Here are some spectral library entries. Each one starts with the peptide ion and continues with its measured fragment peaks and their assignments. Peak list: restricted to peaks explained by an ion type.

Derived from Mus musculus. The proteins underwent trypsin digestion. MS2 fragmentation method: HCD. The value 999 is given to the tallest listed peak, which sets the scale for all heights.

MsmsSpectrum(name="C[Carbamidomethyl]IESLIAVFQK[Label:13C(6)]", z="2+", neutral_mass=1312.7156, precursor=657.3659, ms2=[(246.126,999,"a2"),(120.081,275,"Imm-F"),(274.121,219,"b2"),(428.260,215,"y3"),(135.122,158,"y1-H2O"),(598.365,136,"y5"),(133.043,110,"a1"),(1041.610,105,"y9 13C"),(1040.608,96,"y9"),(403.164,91,"b3"),(711.444,87,"y6"),(102.055,86,"Imm-E"),(264.164,81,"y2-NH3"),(527.328,78,"y4"),(911.560,77,"y8"),(153.133,76,"y1"),(312.154,69,"int(IES-H2O)"),(330.166,64,"int(IES)"),(281.191,60,"y2"),(101.071,58,"Imm-Q")])
Posterior probability: 99%